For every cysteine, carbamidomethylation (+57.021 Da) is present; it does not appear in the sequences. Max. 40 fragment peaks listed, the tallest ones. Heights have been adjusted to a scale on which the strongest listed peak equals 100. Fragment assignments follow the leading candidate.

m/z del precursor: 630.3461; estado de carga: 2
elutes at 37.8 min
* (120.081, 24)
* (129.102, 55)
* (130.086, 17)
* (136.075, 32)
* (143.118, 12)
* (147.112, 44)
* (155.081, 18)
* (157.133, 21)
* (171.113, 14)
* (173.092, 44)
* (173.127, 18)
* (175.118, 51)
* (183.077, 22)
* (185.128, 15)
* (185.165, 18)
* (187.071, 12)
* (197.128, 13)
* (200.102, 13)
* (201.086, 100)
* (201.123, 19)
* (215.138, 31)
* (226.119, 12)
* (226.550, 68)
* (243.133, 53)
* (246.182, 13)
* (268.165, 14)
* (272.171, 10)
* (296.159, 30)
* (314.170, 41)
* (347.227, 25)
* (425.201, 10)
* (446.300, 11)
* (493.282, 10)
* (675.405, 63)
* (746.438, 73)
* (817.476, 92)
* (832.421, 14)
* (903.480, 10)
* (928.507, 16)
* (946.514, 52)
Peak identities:
129.102	y1-18
130.086	y1-17
147.112	y1
157.133	internal AL-28
173.092	a2
173.127	internal TV-28
183.077	b2-18
185.128	internal AL
200.102	internal AAG
201.086	b2
201.123	internal TV
215.138	internal LE-28
243.133	internal LE
246.182	y2
296.159	b3-18
314.170	b3
347.227	y3
425.201	b4-18
446.300	y4
675.405	y7
746.438	y8
817.476	y9
928.507	y10-18
946.514	y10
ID: EALEAAGATVTVK (secure, 99%)
Modifications: none
Chemical formula: C54H94N14O20
Backbone bonds with an ion: 9 of 12
Order taken from the database: E1-A2, G7-T9

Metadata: Experimental condition: material: tomb wall material. The protein sample was treated with trypsin for digestion. MS/MS on Orbitrap Exploris 480, fragmentation by HCD.